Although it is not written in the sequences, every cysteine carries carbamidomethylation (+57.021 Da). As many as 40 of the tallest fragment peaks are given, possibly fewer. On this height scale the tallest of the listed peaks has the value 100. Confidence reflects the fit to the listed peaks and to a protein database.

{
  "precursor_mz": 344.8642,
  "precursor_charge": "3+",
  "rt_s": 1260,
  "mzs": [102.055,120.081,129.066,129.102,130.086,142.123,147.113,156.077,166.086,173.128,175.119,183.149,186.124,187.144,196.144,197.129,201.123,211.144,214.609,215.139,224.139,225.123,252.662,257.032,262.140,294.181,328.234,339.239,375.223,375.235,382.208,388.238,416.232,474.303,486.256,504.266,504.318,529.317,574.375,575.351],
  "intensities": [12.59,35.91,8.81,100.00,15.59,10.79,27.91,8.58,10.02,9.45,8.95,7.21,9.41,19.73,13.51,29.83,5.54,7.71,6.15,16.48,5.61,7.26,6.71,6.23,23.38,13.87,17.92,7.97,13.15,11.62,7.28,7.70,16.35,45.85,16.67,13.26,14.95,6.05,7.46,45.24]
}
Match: KVGMIELDK
Assignment confidence: 99%
Runners-up: none
Chemical formula: C45H81N11O14S | Error: +2.2 ppm | Bond coverage: 5 of 8 | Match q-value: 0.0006 | Protein: ATP-dependent zinc metalloprotease FtsH (ftsH, A0AAN5T7W4) | Protein positions: 383-391 | Order taken from the database: K1-M4
Peak labels: 147.11 [y1], 262.14 [y2], 375.22 [y3], 504.27 [y4], 416.23 [b4], 529.32 [b5], 129.10 [y1-H2O], 130.09 [y1-NH3], 486.26 [y4-H2O], 211.14 [b2-NH3], 388.24 [a4], 102.06 [E immonium]

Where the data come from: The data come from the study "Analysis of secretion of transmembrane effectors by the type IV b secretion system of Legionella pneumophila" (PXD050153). The sample was obtained from Legionella pneumophila. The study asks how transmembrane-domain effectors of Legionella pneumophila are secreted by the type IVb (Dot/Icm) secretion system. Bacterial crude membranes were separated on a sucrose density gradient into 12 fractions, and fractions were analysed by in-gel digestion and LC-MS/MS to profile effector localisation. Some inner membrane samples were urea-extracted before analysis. Digestion: trypsin. Data were collected with HCD fragmentation on Q Exactive.